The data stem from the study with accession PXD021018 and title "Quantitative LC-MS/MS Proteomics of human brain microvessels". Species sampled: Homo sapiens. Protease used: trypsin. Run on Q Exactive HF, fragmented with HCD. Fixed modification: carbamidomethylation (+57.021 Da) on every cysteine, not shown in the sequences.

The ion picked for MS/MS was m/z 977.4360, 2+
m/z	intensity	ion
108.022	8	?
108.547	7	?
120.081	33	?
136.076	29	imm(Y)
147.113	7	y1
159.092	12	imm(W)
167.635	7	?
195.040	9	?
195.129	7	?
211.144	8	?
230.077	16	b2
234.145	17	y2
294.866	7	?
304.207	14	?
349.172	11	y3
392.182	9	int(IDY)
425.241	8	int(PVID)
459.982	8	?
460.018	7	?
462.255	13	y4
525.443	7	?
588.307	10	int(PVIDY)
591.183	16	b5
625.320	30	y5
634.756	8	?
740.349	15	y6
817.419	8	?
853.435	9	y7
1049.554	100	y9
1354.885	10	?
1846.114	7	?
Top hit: DNSNCWQPVIDYIDSK
Probability correct: 0.99
Modified residues: only the fixed ones
Chemical formula: C84H124N22O30S
Mass error: +0.0 ppm
Explained intensity: 66%
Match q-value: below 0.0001
Measured neutral mass: 1952.857 Da
Termini: one end was not made by the enzyme